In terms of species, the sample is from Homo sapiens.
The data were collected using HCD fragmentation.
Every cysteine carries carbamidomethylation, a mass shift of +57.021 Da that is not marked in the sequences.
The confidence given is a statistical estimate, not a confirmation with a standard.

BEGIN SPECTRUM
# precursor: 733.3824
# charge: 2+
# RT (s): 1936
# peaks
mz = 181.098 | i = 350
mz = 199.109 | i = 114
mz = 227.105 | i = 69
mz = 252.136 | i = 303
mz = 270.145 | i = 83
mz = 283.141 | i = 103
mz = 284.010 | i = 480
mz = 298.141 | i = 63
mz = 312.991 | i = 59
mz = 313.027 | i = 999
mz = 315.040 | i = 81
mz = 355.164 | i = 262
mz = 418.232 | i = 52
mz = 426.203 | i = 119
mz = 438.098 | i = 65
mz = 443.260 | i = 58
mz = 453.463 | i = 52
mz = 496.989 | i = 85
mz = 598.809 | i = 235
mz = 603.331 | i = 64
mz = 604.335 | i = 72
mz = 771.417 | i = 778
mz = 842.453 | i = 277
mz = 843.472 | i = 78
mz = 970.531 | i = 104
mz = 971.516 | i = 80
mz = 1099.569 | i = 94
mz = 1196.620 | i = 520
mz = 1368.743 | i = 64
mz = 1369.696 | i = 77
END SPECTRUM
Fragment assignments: 603.33 = y5, 771.42 = y7, 842.45 = y8, 970.53 = y9, 1099.57 = y10, 1196.62 = y11, 598.81 = y11^2, 199.11 = b2, 270.15 = b3, 181.10 = b2-H2O, 252.14 = b3-H2O, 227.11 = internal PE, 298.14 = internal APE, 355.16 = internal PEQ, 426.20 = internal APEQ
Possible identities:
* PTAPEQAPAPARPY	90%
PTMs: none; Calculated mass: 1464.7361 Da; Share of listed intensity explained: 59%; Backbone bonds with an ion: 7 of 13; Source protein: POU domain class 2-associating factor 1 (POU2AF1, Q16633); Organism: Homo sapiens; Precursor neutral mass: 1464.750 Da